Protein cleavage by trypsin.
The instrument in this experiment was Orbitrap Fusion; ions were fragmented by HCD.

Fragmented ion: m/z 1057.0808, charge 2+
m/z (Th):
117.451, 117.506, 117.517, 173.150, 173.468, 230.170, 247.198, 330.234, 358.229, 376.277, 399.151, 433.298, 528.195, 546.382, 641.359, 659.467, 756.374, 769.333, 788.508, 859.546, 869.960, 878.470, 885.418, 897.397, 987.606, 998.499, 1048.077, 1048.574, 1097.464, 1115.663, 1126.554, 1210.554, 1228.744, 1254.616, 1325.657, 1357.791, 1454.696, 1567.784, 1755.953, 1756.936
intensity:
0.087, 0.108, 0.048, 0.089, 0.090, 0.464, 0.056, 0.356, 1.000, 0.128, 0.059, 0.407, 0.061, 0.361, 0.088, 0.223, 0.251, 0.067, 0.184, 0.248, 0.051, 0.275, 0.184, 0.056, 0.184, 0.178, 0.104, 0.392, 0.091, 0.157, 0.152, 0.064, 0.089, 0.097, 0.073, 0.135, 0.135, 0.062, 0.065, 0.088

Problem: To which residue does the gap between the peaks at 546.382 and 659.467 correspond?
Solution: The gap equals 113.085 and corresponds to leucine or isoleucine (L/I), which has a residue mass of 113.084.

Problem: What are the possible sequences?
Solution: (tmt)-QPGEDELQQAEILGK(tmt) [0.99]

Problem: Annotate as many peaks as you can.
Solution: b1 (358.23) | tag ion (230.17) | y2 (433.30) | p-NH3++ (1048.57) | y3 (546.38) | a1 (330.23) | y14++ (878.47) | b5 (756.37) | y6 (859.55) | y4 (659.47) | y7 (987.61) | y5 (788.51) | b6 (885.42) | b7 (998.50) | y8 (1115.66) | b8 (1126.55) | b11 (1454.70) | y10 (1357.79) | y1 (376.28) | p-H2O++ (1048.08) | b9 (1254.62) | y9 (1228.74) | b10 (1325.66) | b12 (1567.78) | internal PGEDE (528.20) | internal PGED (399.15) | y14-NH3++ (869.96)